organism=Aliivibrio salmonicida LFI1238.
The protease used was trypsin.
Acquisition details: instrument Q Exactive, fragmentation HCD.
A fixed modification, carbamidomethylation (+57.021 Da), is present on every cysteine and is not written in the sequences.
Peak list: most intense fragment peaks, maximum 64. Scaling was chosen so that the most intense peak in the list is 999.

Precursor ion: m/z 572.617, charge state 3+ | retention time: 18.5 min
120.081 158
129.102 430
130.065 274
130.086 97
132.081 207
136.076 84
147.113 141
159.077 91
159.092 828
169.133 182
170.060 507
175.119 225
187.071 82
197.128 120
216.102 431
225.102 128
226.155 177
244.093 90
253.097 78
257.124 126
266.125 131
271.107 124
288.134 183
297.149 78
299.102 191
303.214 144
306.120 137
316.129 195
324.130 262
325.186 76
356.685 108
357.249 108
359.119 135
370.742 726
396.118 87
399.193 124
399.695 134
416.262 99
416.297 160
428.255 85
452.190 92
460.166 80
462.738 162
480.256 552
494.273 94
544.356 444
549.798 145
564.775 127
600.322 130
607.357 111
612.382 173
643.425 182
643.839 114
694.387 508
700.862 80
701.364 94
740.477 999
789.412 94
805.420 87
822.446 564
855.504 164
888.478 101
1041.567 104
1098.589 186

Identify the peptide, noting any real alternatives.
WENSTGGEDPVQIRK
Match confidence: near certain

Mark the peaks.
* 129.10 = y1-H2O
* 130.09 = y1-NH3
* 147.11 = y1
* 159.09 = immonium W
* 244.09 = GGE internal
* 288.13 = a2
* 303.21 = y2
* 316.13 = b2
* 325.19 = PVQ internal
* 359.12 = GGED internal
* 370.74 = y6++
* 416.30 = y3
* 428.26 = y7++
* 544.36 = y4
* 549.80 = y10++
* 600.32 = y11++
* 643.43 = y5
* 643.84 = y12++
* 700.86 = y13++
* 701.36 = y13++ isotope
* 740.48 = y6
* 855.50 = y7
* 1041.57 = y9
* 1098.59 = y10

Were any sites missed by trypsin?
Yes; the enzyme missed 1, after R14.

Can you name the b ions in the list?
b2.

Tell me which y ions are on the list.
y1, y2, y3, y4, y5, y6, y7, y9, y10, y11, y12 and y13.

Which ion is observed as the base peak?
Identity of m/z 740.477: y6 - the last 6 residues (PVQIRK), charge 1+.